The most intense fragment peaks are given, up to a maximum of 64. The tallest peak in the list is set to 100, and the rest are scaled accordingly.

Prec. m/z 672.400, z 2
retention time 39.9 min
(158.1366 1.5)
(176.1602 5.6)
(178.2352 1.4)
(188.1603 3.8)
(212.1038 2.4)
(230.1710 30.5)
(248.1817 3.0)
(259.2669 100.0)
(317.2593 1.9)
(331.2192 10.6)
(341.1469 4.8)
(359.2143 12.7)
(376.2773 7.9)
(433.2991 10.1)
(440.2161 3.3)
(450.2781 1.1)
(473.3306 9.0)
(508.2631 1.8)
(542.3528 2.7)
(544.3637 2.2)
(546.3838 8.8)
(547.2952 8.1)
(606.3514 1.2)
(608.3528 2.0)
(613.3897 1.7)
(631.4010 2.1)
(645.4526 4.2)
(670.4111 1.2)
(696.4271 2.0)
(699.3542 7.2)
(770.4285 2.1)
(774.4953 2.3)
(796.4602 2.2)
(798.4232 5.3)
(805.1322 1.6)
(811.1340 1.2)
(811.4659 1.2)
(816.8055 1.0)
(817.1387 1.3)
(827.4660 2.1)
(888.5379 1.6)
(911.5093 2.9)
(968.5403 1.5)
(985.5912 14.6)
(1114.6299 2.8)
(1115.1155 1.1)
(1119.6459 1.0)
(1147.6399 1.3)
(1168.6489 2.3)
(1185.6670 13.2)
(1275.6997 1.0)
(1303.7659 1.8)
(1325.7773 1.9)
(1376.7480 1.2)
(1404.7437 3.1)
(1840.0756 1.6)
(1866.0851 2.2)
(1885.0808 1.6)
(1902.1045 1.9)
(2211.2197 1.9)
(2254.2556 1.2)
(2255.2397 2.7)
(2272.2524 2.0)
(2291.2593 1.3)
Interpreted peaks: 376.2773 [y1], 433.2991 [y2], 546.3838 [y3], 645.4526 [y4], 774.4953 [y5], 888.5379 [y6], 985.5912 [y7], 359.2143 [b1], 699.3542 [b4], 798.4232 [b5], 911.5093 [b6], 331.2192 [a1], 770.4285 [a5], 341.1469 [PNE internal], 440.2161 [PNEV internal], 230.1710 [intact tag]
Putative peptide: [+229.1629]-EPNEVIGK[+229.1629] (confident)
Mods: a TMT 6/10/11-plex tag on the N-terminus and a TMT 6/10/11-plex tag on K8
Elemental formula: C54[13C]8H104N12[15N]2O18
Backbone bonds with an ion: 7 of 7
Species: Bacillus subtilis
Precursor neutral mass: 1342.785 Da

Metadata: Sample source (organism): Bacillus subtilis PY79. Conditions of this sample: strain: PY79; material: mature spores; extract: high pH reversed-phase peptide fraction; fraction: 3. Digestion: trypsin. Data acquired on Orbitrap Fusion.